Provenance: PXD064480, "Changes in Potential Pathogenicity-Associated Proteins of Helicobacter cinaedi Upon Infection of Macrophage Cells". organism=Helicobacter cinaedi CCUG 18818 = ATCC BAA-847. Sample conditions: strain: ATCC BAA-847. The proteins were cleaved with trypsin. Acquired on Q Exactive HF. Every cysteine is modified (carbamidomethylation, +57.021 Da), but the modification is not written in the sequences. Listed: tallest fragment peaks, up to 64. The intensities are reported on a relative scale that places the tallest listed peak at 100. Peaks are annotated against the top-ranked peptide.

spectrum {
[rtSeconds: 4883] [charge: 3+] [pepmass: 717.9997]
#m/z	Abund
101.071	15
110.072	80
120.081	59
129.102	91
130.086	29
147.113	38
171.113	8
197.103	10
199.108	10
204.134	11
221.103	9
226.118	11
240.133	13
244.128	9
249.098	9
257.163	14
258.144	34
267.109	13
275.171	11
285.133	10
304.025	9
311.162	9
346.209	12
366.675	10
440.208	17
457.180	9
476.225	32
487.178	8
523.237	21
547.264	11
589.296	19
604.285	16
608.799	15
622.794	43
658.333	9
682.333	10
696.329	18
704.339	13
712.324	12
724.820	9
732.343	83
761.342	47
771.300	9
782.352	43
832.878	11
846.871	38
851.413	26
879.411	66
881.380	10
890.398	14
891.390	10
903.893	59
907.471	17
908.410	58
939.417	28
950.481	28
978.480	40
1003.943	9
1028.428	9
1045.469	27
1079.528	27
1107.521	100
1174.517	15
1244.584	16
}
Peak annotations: 147.11 = y1; 275.17 = y2; 346.21 = y3; 589.30 = y5; 761.34 = y7; 908.41 = y8; 1045.47 = y9; 523.24 = y9(2+); 1174.52 = y10; 476.23 = b4; 547.26 = b5; 604.29 = b6; 732.34 = b7; 366.68 = b7(2+); 879.41 = b8; 440.21 = b8(2+); 978.48 = b9; 1107.52 = b10; 1244.58 = b11; 622.79 = b11(2+); 696.33 = b12(2+); 782.35 = b14(2+); 846.87 = b15(2+); 903.89 = b16(2+); 939.42 = b17(2+); 129.10 = y1-18; 130.09 = y1-17; 257.16 = y2-18; 258.14 = y2-17; 890.40 = y8-18; 891.39 = y8-17; 197.10 = b2-17; 851.41 = a8; 950.48 = a9; 1079.53 = a10; 712.32 = prec-17(3+); 249.10 = internal-EH-18; 267.11 = internal-EH; 285.13 = internal-HF; 457.18 = internal-HFGD; 101.07 = imm(Q); 110.07 = imm(H); 120.08 = imm(F)
Putative IDs:
#1 GRFDAGQFVEHFGDENAQK, confident, 99%
Modifications: none; Molecular formula: C94H134N28O31; Monoisotopic mass: 2150.9770 Da; Error: +0.1 ppm; Precursor neutral mass: 2150.977 Da